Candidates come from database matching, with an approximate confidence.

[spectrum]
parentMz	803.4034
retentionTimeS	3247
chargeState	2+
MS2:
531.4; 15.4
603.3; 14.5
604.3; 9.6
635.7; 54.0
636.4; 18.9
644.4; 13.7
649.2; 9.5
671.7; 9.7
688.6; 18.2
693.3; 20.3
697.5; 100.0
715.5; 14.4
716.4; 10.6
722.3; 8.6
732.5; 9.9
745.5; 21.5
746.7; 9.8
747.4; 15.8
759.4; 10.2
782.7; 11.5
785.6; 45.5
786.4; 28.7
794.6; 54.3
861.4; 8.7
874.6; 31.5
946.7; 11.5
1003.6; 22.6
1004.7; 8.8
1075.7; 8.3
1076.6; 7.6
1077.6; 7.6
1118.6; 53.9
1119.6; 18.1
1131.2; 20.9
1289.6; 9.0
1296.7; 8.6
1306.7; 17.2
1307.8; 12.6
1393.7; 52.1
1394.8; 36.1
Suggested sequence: IVSGMDEETLDVVAK
Match probability: 0.99
Modified residues: none
Explained intensity: 62%
Bond coverage: 9 of 14
Protein: UDP-N-acetyl-D-galactosamine dehydrogenase (SAMN02745229_01345, A0A1M5XVC5)
Organism: Butyrivibrio fibrisolvens
Order not shown by the fragments: I1-V2, G4-M5, D11-V12, V13-K15
Peak assignments:
697.5 → y13 2+
794.6 → precursor-H2O 2+
1118.6 → y10
1393.7 → y13
1394.8 → y13 13C
874.6 → y8
1003.6 → y9
745.5 → y7
688.6 → y13-H2O 2+
1119.6 → y10 13C
1306.7 → y12
531.4 → y5
603.3 → b6
644.4 → y6
1307.8 → y12 13C
732.5 → b7
746.7 → y7 13C
1289.6 → b12
1004.7 → y9 13C
861.4 → b8
1075.7 → b10

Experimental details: Peptides were generated by digestion with trypsin. Fragmentation = CID. Expect fragment mass errors of up to 0.5 m/z.